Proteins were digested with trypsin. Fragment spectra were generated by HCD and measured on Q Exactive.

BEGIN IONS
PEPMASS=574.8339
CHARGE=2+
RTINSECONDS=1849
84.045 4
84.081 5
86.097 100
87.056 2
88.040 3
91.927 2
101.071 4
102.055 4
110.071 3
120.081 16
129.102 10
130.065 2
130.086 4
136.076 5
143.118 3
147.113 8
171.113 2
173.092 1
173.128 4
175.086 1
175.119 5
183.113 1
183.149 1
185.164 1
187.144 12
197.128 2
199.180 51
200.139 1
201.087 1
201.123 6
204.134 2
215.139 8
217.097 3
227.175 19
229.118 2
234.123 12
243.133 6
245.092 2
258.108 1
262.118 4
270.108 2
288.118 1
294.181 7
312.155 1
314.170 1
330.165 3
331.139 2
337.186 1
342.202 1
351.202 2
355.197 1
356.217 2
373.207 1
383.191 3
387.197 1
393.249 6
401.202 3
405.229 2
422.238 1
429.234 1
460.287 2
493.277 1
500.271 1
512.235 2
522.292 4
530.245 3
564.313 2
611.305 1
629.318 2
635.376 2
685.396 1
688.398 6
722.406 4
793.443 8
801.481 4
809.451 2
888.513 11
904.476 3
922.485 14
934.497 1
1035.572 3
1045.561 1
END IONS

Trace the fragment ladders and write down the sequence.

Neutral mass 1147.653 Da (precursor m/z 574.8339, 2+).

y ladder, read from the C-terminal end, beginning with water plus a proton (19.018):
y1 147.113: +128.095 = K
y2 294.181: +147.068 = F
y3 393.249: +99.068 = V
y4 522.292: +129.043 = E
y5 635.376: +113.084 = L/I
y6 722.406: +87.030 = S
y7 793.443: +71.037 = A
y8 922.485: +129.042 = E
y9 1035.572: +113.087 = L/I
Beyond the last y ion, up to the whole peptide (MH+): 113.09 = L/I

b fragments, read from the N-terminus, starting with one proton (1.007):
b2 227.175: +226.168 = maybe L/I + L/I
b3 356.217: +129.042 = E

Sequence matched: LLEASLEVFK (theoretical mass 1147.649 Da). The ladders do not distinguish L from I.

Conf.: 0.99
Ion assignments: 86.097 is immonium L/I; 199.180 is a2; 227.175 is b2; 120.081 is immonium F; 922.485 is y8; 129.102 is y1-H2O; 793.443 is y7; 215.139 is LE-CO internal; 147.113 is y1; 294.181 is y2; 243.133 is LE internal; 393.249 is y3; 201.123 is SL internal; 84.081 is immonium K-NH3; 130.086 is y1-NH3; 722.406 is y6; 84.045 is immonium E-H2O; 173.128 is SL-CO internal; 102.055 is immonium E; 522.292 is y4; 904.476 is y8-H2O; 1035.572 is y9; 330.165 is SLE internal; 401.202 is LEAS internal; 356.217 is b3; 635.376 is y5; 270.108 is EAS-H2O internal; 229.118 is EV internal; 183.113 is SL-H2O internal; 429.234 is SLEV internal; 201.087 is EA internal; 312.155 is SLE-H2O internal; 173.092 is EA-CO internal; 288.118 is EAS internal; 314.170 is LEA internal; 342.202 is LEV internal